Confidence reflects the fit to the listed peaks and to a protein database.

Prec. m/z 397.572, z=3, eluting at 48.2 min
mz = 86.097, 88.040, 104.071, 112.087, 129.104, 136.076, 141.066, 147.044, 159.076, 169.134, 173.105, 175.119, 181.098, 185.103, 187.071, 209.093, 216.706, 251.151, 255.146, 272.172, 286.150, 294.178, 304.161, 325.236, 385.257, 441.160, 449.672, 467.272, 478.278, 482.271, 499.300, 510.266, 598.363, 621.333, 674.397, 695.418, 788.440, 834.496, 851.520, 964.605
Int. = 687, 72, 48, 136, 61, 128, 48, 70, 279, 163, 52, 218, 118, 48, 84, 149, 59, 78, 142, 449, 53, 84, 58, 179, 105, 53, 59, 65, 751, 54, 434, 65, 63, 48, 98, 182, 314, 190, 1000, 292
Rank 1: EPIRPVNIPR (prob. 99%)
Modifications: none
Matched intensity: 74%
Bond coverage: 8 of 9
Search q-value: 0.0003
Organism: Homo sapiens
Measured neutral mass: 1189.694 Da
Residues whose order the peaks leave open: E1-P2
Fragment ions: 86.097 [immonium L/I], 112.087 [immonium R-NH3], 175.119 [y1], 209.093 [b2-H2O], 255.146 [y2-NH3], 272.172 [y2], 385.257 [y3], 467.272 [RPVN internal], 478.278 [b4-H2O], 482.271 [y4-NH3], 499.300 [y4], 598.363 [y5], 674.397 [b6-H2O], 695.418 [y6], 788.440 [b7-H2O], 834.496 [y7-NH3], 851.520 [y7], 964.605 [y8]

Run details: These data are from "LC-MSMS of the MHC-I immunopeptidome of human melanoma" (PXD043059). The sample was prepared from Homo sapiens. Experimental condition: extract: MHC class I immunoprecipitated peptides. Enzyme: none (no digestion step). Instrument = orbitrap.